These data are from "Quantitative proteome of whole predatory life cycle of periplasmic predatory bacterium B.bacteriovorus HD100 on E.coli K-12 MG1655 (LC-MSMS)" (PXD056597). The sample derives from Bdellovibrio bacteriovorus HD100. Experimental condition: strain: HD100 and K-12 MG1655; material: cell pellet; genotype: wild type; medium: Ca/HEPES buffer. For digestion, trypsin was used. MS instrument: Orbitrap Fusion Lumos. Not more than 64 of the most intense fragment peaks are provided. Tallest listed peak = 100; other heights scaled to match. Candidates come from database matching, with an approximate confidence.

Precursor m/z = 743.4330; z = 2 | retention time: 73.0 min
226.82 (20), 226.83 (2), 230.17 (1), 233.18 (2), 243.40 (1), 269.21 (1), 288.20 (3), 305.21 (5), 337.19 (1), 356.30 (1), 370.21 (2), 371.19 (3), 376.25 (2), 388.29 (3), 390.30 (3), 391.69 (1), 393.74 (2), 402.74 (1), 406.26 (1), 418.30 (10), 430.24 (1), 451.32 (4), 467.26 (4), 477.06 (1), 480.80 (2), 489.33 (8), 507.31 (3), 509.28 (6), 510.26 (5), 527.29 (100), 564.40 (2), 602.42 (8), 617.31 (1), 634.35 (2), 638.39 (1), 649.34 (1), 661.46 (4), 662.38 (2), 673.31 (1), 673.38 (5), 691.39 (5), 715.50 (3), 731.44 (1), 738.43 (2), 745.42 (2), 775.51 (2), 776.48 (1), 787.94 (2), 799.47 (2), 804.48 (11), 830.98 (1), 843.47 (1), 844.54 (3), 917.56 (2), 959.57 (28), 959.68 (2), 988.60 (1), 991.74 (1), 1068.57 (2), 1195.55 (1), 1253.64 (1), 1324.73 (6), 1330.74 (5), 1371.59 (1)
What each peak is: 527.29 y5; 1068.57 y10; 418.30 b1; 489.33 b2; 602.42 b3; 715.50 b4; 844.54 b5; 959.57 b6; 509.28 y5-18; 510.26 y5-17; 390.30 a1; 305.21 intact tag
Putative peptide: [TMTpro]-LALLEDPPASR
Confidence: 0.99
PTMs: a TMTpro tag on the N-terminus; Formula: C60[13C]7H113N15[15N]2O20; Taxon: Bdellovibrio bacteriovorus; Neutral mass: 1484.851 Da; Order not fixed by the main ion series: P7-R11